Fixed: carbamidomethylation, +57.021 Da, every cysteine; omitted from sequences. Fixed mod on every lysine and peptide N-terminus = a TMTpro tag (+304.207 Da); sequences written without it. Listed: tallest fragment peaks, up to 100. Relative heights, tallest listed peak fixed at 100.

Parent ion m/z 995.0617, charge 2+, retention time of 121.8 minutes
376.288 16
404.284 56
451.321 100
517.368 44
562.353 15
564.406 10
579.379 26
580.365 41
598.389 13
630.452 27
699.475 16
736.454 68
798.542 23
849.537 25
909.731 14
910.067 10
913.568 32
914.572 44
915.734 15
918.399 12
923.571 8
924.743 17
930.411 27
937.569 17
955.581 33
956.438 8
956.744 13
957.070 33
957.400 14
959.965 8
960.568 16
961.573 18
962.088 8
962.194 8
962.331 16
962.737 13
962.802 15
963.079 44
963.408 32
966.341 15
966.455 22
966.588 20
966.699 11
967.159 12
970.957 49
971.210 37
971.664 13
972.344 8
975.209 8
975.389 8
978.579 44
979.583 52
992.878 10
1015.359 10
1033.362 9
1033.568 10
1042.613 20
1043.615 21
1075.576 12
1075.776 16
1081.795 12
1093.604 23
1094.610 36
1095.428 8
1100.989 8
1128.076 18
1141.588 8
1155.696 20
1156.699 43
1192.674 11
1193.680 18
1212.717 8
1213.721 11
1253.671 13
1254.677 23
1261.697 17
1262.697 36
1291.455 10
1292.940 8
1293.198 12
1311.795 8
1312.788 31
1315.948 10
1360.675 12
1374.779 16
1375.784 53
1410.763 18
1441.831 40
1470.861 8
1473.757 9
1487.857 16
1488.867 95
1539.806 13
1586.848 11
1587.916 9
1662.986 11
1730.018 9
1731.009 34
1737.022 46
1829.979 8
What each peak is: 451.321 (y1) | 580.365 (y2) | 736.454 (y4) | 849.537 (y5) | 978.579 (y6) | 1093.604 (y7) | 1192.674 (y8) | 404.284 (b1) | 517.368 (b2) | 630.452 (b3) | 1253.671 (b8) | 562.353 (y2-H2O) | 960.568 (y6-H2O) | 1261.697 (y9-H3PO4) | 1374.779 (y10-H3PO4) | 1487.857 (y11-H3PO4) | 699.475 (b4-H3PO4) | 798.542 (b5-H3PO4) | 913.568 (b6-H3PO4) | 1042.613 (b7-H3PO4) | 1155.696 (b8-H3PO4) | 1212.717 (b9-H3PO4) | 1311.795 (b10-H3PO4) | 376.288 (a1) | 961.573 (y6-H2O M+1) | 979.583 (y6 M+1) | 1043.615 (b7-H3PO4 M+1) | 1213.721 (b9-H3PO4 M+1)
Top hit: VILS[Phospho]VDEIGVEK (0.99)
Molecular formula: C74[13C]14H152N15[15N]4O29P | Precursor error: -0.2 ppm | Explained intensity: 36% | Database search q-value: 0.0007 | Source protein: Phosphoinositide-binding protein, putative (PF3D7_0720700, Q8IBP4) | Location: 1805-1816 | Organism: Plasmodium falciparum | Order not shown by the fragments: G9-V10

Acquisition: The sample analysed here came from Plasmodium falciparum 3D7. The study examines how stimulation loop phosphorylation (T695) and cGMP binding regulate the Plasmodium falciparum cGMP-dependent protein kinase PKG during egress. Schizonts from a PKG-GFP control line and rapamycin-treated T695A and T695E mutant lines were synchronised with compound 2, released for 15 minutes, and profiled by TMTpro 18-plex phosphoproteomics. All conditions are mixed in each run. Recorded for this sample: strain: 3D7; material: schizonts; treatment: compound 2 for 2 h then washout for 15 min; extract: phosphopeptides (SMOAC TiO2 and Fe-NTA), high pH reversed-phase fraction; tmt mix: PKG-GFP control, pkg T695A and pkg T695E lines (rapamycin treated), 3 biological x 2 technical replicates; fraction: 4. Proteins were proteolysed with trypsin. Spectra from Orbitrap Eclipse, fragmentation method CID.